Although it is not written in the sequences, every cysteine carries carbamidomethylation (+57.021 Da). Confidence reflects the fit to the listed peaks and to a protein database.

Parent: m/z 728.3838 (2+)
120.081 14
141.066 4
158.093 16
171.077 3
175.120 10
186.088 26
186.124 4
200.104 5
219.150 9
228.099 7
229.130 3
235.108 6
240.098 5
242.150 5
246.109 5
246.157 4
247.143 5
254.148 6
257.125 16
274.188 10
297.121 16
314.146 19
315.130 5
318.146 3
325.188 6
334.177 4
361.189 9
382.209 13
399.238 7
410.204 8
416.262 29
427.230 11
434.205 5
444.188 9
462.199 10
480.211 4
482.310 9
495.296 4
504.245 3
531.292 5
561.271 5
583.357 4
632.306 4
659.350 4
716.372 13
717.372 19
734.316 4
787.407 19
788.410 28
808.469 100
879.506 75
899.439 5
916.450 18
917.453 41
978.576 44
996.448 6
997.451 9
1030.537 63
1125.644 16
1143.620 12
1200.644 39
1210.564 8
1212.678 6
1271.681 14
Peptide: NAAGLLEAGQDGIAR
Conf.: 0.99
Modifications: none | Chemical formula: C60H102N20O22 | Theoretical neutral mass: 1454.7478 Da | Share of listed intensity explained: 27% | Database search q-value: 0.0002 | Organism: Streptomyces rimosus | Precursor neutral mass: 1454.753 Da | Order not shown by the fragments: N1-A2, G12-I13
Assigned peaks:
  158.093 a2
  175.120 y1
  186.088 b2
  200.104 int AAG
  229.130 a3
  240.098 b3-NH3
  242.150 int AGL
  246.157 y2
  257.125 b3
  297.121 b4-NH3
  314.146 b4
  399.238 y4-NH3
  410.204 b5-NH3
  416.262 y4
  427.230 b5
  531.292 y5
  659.350 y6
  716.372 y7
  787.407 y8
  916.450 y9

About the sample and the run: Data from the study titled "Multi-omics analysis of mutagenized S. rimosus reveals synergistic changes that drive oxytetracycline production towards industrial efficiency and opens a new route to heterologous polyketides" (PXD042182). The sample is from Streptomyces rimosus subsp. rimosus. The sample: material: cells. Protease used: trypsin. The measurements were made on Q Exactive HF. Charge deconvolution was applied to those fragments whose charge was readable.